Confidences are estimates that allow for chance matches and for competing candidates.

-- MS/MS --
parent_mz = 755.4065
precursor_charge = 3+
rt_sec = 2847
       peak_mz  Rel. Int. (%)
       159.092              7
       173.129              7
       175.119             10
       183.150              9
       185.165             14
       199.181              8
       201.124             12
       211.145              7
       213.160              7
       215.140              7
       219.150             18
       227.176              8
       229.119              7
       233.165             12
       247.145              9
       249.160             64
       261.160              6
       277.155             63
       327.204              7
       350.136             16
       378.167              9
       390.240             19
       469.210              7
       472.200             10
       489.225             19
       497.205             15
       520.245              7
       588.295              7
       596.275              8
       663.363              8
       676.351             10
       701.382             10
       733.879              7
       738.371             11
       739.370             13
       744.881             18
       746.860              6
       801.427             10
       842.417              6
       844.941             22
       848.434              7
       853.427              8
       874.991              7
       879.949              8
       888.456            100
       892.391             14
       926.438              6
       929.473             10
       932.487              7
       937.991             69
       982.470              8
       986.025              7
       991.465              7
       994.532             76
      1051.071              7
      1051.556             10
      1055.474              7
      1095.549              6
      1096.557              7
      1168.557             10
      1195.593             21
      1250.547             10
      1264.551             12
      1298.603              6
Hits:
1) YLLVSSLHRPYSFIVPC[Carbamidomethyl]GR | 99%
Modifications: carbamidomethylation on C17 | Formula: C105H162N28O26S | Error: +1.8 ppm | Explained intensity: 67% | Bond coverage: 13 of 18 | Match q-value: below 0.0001 | Neutral mass: 2263.198 Da | Residues whose order the peaks leave open: P10-F13, P16-G18
Ion assignments: y1 +R 175.119; y4 +PC[Carbamidomethyl]G 489.225; y5 +V 588.295; y6 +I 701.382; y10 1195.593; y11^2+ +R 676.351; y12^2+ +H 744.881; y13^2+ +L 801.427; y14^2+ +S 844.941; y15^2+ +S 888.456; y16^2+ +V 937.991; y17^2+ +L 994.532; y18^2+ +L 1051.071; b2 +YL 277.155; b3 +L 390.240; y4-17 472.200; y15-17^2+ 879.949; y16-17^2+ 929.473; y17-17^2+ 986.025; a2 249.160; SL-28 internal 173.129; LV-28 internal 185.165; LL-28 internal 199.181; SL internal 201.124; LV internal 213.160; LL internal 227.176; FI-28 internal 233.165; FI internal 261.160

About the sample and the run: Sampled organism(s): Arabidopsis thaliana. Label-free proteomics of Arabidopsis seedlings overexpressing AtYchF1 or AtRPS7 in their respective knockdown mutant backgrounds. Lines expressing interaction-deficient mutant forms are included to assess the functional significance of the YchF1–RPS7 interaction, with Columbia wild type as a control. The sample: material: whole seedlings; time: 11 days old. Enzyme used for proteolysis: trypsin. Run on Orbitrap Fusion Lumos, fragmented with HCD.